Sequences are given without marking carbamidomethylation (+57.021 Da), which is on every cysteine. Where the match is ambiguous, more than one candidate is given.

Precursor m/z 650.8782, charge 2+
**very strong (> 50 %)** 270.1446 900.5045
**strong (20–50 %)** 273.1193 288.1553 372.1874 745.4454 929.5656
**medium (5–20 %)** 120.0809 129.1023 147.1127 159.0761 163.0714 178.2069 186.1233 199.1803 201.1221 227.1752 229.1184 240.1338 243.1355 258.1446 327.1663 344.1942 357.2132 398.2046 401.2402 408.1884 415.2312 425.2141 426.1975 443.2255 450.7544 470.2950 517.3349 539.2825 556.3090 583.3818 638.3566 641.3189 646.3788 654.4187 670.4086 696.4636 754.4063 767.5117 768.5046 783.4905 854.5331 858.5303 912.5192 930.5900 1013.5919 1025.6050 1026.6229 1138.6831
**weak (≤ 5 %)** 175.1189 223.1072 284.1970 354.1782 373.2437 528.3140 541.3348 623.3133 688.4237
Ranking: {"TGNVALVEKLLSG": "99%"}
Mods: none
Bond coverage: 10 of 12
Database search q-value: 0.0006
Observed mass: 1299.742 Da
Residues the ladder does not order: T1-G2, S12-G13
Peak annotations: 159.08 [b2+] | 163.07 [y2+] | 258.14 [y3-H2O+] | 273.12 [b3+] | 284.20 [internal VAL] | 344.19 [a4+] | 354.18 [b4-H2O+] | 357.21 [internal VEK] | 372.19 [b4+] | 415.23 [a5+] | 425.21 [b5-H2O+] | 426.20 [b5-NH3+] | 443.23 [b5+] | 470.30 [internal LVEK] | 517.33 [y5+] | 528.31 [a6+] | 539.28 [b6-NH3+] | 556.31 [b6+] | 638.36 [b7-NH3+] | 646.38 [y6+] | 745.45 [y7+] | 858.53 [y8+] | 912.52 [b9+] | 929.57 [y9+] | 1025.61 [b10+] | 1026.62 [b10+ iso1] | 1138.68 [b11+]

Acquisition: Sample details: run type: standard; material: synthetic tryptic peptide pool. Acquisition: HCD on Orbitrap Fusion ETD. The peptides are synthetic standards.